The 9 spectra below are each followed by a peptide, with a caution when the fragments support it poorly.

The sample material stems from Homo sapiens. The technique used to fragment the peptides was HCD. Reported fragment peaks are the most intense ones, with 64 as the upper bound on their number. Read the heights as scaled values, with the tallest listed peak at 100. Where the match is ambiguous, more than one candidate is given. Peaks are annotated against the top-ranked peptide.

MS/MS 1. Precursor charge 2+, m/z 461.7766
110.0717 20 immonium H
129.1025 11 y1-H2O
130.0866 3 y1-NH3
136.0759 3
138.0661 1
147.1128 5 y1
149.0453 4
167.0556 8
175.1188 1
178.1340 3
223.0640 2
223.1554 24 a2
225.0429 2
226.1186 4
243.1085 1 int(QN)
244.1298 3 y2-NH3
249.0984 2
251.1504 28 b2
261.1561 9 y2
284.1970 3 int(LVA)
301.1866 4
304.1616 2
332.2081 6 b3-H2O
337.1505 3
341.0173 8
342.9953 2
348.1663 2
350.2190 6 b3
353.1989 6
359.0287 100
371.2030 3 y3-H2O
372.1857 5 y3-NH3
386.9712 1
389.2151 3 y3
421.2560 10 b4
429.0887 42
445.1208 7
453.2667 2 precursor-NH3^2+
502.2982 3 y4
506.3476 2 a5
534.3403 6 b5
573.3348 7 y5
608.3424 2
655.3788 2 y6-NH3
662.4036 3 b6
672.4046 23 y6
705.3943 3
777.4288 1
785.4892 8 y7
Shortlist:
1) HLVAIQNK [confident, 99%]

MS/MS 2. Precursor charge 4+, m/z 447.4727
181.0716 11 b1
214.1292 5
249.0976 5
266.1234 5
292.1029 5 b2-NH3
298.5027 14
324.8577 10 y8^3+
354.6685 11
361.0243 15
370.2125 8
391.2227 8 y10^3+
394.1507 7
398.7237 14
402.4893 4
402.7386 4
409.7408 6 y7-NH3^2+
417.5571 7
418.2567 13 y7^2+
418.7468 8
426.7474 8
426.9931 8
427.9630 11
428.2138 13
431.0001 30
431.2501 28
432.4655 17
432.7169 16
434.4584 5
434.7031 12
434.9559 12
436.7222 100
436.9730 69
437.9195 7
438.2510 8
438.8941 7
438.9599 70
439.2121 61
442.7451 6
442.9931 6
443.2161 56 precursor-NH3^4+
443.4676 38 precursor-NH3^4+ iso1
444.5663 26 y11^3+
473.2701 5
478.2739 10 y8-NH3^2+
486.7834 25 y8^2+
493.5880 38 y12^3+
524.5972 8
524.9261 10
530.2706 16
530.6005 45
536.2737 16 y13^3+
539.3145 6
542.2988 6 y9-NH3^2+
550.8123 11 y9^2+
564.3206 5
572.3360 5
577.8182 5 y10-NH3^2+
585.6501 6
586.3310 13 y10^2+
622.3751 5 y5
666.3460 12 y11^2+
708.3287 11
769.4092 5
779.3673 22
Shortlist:
1) [Carbamyl]-HQFC[Carbamidomethyl]AQHGRPPRPR [confident, 99%]

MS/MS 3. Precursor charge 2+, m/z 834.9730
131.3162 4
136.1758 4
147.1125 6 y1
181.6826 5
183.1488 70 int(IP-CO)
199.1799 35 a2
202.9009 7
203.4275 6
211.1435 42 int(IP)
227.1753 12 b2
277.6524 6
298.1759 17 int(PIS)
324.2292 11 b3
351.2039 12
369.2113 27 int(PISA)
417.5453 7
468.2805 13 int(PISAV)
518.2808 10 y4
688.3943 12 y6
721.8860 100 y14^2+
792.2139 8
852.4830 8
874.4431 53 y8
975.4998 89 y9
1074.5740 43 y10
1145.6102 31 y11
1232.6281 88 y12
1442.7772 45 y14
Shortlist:
1) IIPISAVTGEGIEELK [confident, 99%]

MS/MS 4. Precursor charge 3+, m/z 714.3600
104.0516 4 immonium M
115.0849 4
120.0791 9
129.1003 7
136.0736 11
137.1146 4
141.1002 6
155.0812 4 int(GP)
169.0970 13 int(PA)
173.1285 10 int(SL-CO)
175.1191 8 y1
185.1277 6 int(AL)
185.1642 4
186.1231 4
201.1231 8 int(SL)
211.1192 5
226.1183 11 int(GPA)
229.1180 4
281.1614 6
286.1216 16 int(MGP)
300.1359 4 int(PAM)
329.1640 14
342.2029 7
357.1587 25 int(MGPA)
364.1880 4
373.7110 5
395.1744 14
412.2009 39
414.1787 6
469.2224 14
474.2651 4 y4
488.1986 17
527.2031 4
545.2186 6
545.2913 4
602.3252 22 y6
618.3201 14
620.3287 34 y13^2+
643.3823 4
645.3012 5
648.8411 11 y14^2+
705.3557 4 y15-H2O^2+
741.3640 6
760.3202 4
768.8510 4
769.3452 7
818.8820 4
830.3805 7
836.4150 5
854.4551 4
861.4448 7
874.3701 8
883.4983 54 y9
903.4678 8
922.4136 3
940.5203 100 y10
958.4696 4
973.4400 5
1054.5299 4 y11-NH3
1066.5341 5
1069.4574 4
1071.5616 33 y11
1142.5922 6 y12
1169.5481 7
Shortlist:
1) [Carbamyl]-ANSLERMGPAMGPALGAGIER [probable, 90%]

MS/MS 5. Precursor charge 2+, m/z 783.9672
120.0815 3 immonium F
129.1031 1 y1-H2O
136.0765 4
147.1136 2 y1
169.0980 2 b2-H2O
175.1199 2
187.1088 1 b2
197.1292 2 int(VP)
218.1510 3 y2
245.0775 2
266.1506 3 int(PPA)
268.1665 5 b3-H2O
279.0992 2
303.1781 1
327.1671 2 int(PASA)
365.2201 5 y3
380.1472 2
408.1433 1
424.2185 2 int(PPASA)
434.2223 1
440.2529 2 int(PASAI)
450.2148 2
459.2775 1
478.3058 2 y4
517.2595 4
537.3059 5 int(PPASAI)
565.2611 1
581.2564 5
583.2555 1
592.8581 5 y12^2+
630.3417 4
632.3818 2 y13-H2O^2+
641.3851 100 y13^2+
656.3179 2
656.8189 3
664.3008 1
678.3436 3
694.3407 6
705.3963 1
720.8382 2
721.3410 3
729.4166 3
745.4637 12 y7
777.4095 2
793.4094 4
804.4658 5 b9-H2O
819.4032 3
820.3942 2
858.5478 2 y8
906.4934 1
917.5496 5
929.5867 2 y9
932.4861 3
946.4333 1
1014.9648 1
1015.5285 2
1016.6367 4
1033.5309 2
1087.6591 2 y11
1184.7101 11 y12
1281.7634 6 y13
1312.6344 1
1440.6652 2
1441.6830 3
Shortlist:
1) VSVPPASAIPAVIFAK [confident, 99%]

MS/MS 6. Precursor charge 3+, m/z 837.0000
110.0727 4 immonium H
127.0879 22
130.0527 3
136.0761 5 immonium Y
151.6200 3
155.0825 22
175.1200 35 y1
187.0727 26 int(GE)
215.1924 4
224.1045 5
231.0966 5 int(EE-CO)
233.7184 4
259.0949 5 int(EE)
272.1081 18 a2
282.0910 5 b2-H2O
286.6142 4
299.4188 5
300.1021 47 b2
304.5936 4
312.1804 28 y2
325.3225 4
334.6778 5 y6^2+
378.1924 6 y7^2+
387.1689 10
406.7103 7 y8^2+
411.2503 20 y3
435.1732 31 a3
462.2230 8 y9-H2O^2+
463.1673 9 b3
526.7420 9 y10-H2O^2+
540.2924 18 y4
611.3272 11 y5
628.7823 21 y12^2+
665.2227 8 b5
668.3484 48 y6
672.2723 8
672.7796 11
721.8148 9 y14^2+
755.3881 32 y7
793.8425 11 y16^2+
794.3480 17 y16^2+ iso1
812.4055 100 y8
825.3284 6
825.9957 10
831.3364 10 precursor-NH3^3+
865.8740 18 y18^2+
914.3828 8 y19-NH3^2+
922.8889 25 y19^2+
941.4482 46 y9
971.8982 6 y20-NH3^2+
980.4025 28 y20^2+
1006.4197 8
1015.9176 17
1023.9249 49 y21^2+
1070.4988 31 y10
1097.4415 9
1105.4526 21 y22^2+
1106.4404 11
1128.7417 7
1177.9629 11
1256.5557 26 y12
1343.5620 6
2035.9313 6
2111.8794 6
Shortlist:
1) [Acetyl]-PC[Carbamidomethyl]YSDNGSGSGEGEEEGSGAEVHR [probable, 90%]

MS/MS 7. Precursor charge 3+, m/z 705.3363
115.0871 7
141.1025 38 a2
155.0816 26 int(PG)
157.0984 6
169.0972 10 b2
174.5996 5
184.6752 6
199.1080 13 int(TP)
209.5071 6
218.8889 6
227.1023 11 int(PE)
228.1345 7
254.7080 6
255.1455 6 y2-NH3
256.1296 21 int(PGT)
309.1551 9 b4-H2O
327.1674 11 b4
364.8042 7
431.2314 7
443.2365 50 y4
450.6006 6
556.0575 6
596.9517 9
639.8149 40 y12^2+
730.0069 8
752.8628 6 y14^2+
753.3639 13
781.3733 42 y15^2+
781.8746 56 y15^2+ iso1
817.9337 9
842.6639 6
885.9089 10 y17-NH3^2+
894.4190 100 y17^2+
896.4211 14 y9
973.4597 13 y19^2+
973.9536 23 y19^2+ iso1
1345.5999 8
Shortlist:
1) APGTPEGPEPERPSPGDGNPR [probable, 90%]

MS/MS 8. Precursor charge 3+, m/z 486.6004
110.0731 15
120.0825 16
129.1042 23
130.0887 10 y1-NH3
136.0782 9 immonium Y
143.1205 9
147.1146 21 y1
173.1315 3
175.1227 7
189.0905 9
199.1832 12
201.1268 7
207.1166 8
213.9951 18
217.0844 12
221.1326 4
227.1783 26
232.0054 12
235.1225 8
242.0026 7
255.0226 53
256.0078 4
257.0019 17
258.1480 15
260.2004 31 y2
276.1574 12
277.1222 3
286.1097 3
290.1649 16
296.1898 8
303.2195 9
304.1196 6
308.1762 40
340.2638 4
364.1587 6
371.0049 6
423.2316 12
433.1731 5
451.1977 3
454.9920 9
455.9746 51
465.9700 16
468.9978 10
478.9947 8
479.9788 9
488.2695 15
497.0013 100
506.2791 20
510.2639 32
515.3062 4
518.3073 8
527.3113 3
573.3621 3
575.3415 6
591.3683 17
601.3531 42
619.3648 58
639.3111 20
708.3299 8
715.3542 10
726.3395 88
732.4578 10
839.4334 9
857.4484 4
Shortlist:
1) [Carbamyl]-KGYRALSESYLK [possible, 45%]

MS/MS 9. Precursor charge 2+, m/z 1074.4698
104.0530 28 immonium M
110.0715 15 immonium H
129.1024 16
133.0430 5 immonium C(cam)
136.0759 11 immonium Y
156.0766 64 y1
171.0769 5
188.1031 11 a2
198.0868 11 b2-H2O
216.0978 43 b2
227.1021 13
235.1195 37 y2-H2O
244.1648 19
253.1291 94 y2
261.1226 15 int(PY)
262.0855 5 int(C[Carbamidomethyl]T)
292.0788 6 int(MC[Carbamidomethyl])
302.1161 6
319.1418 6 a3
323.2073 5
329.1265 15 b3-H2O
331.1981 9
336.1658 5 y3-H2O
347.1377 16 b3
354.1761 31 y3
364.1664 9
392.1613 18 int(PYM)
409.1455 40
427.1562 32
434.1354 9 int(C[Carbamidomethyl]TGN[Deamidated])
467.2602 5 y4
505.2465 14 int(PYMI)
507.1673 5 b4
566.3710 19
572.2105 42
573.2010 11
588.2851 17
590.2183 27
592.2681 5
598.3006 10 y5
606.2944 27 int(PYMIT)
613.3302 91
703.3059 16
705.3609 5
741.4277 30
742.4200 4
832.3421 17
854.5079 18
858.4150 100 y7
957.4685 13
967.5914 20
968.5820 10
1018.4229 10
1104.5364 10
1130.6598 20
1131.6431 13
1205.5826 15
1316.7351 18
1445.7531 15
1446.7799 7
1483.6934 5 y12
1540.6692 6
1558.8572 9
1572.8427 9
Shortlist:
1) NTMC[Carbamidomethyl]TGN[Deamidated]YTFVPYMITPH [confident, 98%]